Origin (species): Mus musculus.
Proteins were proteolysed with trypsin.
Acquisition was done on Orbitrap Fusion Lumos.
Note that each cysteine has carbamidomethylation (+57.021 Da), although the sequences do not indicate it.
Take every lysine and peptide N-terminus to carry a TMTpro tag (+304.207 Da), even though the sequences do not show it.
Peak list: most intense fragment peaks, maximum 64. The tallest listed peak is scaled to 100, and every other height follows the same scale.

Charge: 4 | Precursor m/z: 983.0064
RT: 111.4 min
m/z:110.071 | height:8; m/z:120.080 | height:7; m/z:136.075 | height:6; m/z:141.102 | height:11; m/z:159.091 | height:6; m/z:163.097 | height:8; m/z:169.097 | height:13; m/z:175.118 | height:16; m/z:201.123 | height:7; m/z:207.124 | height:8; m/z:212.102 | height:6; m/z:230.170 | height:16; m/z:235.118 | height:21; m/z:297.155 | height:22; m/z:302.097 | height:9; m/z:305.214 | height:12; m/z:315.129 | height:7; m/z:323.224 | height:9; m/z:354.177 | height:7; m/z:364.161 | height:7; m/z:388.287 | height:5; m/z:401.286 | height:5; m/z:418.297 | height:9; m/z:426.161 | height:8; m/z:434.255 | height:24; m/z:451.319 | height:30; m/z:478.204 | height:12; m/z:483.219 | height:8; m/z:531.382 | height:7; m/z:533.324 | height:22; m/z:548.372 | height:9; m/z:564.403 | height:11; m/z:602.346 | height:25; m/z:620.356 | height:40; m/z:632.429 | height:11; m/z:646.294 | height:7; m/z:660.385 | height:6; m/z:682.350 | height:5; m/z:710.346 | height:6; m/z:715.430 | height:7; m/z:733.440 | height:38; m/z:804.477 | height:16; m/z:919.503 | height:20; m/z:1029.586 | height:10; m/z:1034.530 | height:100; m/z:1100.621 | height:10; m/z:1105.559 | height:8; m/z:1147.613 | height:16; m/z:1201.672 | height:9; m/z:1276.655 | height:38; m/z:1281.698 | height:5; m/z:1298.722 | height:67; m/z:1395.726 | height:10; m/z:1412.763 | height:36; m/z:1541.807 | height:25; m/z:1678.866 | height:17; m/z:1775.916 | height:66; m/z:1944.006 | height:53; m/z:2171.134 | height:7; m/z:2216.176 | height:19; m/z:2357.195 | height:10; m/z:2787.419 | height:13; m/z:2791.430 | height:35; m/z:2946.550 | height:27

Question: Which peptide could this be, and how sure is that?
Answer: EVSLADDIEPAQGEAGVPAPHENPTAQQIMQLLR
Reliability: 99%

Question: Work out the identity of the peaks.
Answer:
* 110.071 = imm H
* 141.102 = internal PA-CO
* 169.097 = internal PA
* 175.118 = y1
* 201.123 = internal SL
* 207.124 = internal PH-CO
* 212.102 = internal NP
* 235.118 = internal PH
* 297.155 = internal PAQ
* 302.097 = internal ADD
* 305.214 = whole tag
* 315.129 = internal QGE
* 354.177 = internal PAQG
* 364.161 = internal PHE
* 401.286 = y3
* 434.255 = b1
* 478.204 = internal PHEN
* 483.219 = internal PAQGE
* 533.324 = b2
* 602.346 = b3-H2O
* 620.356 = b3
* 646.294 = internal PAPHEN
* 660.385 = y5
* 715.430 = b4-H2O
* 733.440 = b4
* 804.477 = b5
* 919.503 = b6
* 1029.586 = y8
* 1034.530 = b7
* 1100.621 = y9
* 1147.613 = b8
* 1201.672 = y10
* 1276.655 = b9
* 1281.698 = y11-NH3
* 1298.722 = y11
* 1395.726 = y12-NH3
* 1412.763 = y12
* 1541.807 = y13
* 1678.866 = y14
* 1775.916 = y15
* 1944.006 = y17
* 2171.134 = y20
* 2357.195 = y22